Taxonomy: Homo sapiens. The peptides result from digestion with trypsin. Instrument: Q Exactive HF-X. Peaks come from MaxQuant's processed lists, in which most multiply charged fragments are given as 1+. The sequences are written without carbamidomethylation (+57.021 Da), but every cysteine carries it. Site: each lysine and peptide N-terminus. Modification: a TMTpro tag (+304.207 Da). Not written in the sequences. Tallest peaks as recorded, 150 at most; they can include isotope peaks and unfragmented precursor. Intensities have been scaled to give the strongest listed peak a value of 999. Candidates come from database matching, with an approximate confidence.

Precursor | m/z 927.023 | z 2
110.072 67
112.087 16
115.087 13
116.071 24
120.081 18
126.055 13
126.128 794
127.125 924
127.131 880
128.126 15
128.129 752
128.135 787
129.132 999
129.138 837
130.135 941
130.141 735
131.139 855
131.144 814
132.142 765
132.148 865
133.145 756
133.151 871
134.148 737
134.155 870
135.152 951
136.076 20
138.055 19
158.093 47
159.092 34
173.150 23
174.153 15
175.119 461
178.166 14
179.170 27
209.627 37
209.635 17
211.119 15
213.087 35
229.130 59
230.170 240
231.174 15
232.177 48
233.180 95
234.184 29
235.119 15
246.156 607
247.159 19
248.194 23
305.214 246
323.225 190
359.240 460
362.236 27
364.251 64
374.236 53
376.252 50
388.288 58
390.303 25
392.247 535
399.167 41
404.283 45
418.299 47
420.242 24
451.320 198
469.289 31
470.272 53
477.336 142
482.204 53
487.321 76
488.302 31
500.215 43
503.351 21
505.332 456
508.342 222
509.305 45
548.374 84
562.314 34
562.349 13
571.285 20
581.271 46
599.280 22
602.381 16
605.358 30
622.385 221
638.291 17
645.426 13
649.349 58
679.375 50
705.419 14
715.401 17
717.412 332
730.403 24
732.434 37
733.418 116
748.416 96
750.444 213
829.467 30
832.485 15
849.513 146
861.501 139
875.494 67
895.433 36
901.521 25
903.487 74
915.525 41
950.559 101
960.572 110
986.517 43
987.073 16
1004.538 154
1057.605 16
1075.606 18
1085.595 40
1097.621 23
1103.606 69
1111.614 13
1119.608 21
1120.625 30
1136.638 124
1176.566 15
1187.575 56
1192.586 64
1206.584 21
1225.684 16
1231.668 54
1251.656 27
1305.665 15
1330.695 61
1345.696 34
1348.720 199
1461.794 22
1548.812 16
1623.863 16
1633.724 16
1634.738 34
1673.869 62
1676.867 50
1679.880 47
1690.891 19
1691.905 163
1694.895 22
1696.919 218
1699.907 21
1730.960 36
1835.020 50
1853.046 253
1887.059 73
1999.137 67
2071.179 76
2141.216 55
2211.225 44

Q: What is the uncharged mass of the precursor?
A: Multiplying (m/z − 1.00728) by 2 gives a neutral mass of 1852.031 Da.

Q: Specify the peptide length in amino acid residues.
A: Residues: 11.

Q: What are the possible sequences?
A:
1. SLPDWTVQNGK 99%

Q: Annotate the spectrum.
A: reporter (129.132) | reporter (135.152) | reporter (130.135) | reporter (127.125) | reporter (127.131) | reporter (133.151) | reporter (134.155) | reporter (132.148) | reporter (131.139) | reporter (129.138) | reporter (131.144) | reporter (126.128) | reporter (128.135) | reporter (132.142) | reporter (133.145) | reporter (128.129) | reporter (134.148) | reporter (130.141) | b1 (392.247) | b2 (505.332) | b4 (717.412) | parent (1853.046) | cleaved tag (305.214) | y2 (508.342) | y3 (622.385) | y4 (750.444) | y9 (1348.720) | y1 (451.320) | b6 (1004.538) | y5 (849.513) | a2 (477.336) | y7 (1136.638) | y4-17 (733.418) | y6 (950.559) | b2-18 (487.321) | b5 (903.487) | b7 (1103.606) | a5 (875.494) | a1 (364.251) | b8 (1231.668) | internal-PDWT (500.215) | internal-PDW (399.167) | b7-18 (1085.595) | y4-18 (732.434) | b9 (1345.696) | W immonium (159.092) | y3-17 (605.358) | y8 (1251.656) | y10 (1461.794) | internal-PDWTV (599.280) | y7-17 (1119.608) | a7 (1075.606) | b3 (602.381) | y5-17 (832.485) | reporter (128.126)

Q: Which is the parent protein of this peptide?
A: Platelet endothelial cell adhesion molecule (PECAM1, P16284), residues 41 to 51.

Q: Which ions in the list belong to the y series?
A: y1, y2, y3, y4, y5, y6, y7, y8, y9 and y10.